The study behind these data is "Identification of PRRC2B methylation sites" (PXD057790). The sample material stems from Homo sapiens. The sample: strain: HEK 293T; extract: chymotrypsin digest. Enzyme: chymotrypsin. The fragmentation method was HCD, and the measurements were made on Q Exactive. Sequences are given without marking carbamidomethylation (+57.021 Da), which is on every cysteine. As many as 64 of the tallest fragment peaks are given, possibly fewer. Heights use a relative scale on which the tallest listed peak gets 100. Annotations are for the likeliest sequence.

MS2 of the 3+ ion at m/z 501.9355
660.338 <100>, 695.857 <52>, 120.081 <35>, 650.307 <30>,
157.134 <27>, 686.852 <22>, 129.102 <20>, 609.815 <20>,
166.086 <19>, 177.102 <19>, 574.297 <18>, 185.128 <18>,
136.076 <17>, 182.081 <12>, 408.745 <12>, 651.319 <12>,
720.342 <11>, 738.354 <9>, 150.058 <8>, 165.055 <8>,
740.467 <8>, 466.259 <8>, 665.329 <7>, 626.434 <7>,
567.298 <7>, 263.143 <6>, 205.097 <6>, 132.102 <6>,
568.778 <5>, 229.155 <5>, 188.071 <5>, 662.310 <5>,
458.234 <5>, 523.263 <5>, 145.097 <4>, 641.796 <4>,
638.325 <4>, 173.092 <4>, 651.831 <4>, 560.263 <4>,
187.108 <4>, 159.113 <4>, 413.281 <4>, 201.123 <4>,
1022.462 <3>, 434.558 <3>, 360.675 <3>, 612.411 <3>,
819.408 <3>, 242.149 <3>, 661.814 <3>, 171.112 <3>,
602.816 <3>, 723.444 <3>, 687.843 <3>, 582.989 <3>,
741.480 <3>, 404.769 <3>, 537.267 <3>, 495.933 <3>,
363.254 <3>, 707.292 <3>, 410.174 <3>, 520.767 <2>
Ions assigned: [(145.097, "internal AT-CO"), (157.134, "a2"), (159.113, "internal SV-CO"), (173.092, "internal AT"), (185.128, "b2"), (187.108, "internal SV"), (205.097, "y1"), (408.745, "y6^2"), (458.234, "internal DRSV"), (466.259, "y7^2"), (495.933, "prec-H2O^3"), (574.297, "y9^2"), (609.815, "y10^2"), (651.831, "y11-NH3^2"), (660.338, "y11^2"), (686.852, "y12-H2O^2"), (695.857, "y12^2")]
Leading candidate: LATASEDRSVRIW (prob. 99%)
Modifications: none | Chemical formula: C65H106N20O21 | Monoisotopic mass: 1502.7841 Da | Mass error: +0.4 ppm | Share of listed intensity explained: 48% | From protein: tRNA (34-2'-O)-methyltransferase regulator WDR6 (WDR6, Q9NNW5) | Protein's organism: Homo sapiens